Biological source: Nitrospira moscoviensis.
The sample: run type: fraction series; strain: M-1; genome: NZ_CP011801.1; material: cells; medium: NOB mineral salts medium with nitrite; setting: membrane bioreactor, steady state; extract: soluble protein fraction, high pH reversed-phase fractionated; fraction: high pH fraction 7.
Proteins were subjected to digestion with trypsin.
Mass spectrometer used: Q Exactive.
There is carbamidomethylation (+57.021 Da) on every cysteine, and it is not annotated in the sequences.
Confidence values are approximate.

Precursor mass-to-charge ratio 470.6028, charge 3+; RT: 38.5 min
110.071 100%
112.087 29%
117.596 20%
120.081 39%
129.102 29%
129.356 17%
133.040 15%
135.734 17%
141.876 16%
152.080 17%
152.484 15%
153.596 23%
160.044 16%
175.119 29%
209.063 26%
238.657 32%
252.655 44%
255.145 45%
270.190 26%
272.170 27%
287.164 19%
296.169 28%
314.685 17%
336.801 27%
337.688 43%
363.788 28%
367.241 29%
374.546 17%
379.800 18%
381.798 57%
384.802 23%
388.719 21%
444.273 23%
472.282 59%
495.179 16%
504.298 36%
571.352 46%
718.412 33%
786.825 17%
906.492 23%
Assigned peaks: 110.071 [imm H], 112.087 [imm R-NH3], 120.081 [imm F], 175.119 [y1], 252.655 [b4²⁺], 255.145 [y2-NH3], 270.190 [b2], 272.170 [y2], 287.164 [b5-H2O²⁺], 296.169 [b5²⁺], 337.688 [b6-H2O²⁺], 367.241 [b3], 472.282 [y4], 504.298 [b4], 571.352 [y5], 718.412 [y6], 906.492 [y8]
Best hit: RIPHSTFVSIPR 0.99
Cleavages seen: 9 of 11
Source protein: Putative 2-hydroxy-6-ketonona-2,4-dienedioate hydrolase (NITMOv2_1094, A0A0K2G9B0)
Observed mass: 1408.787 Da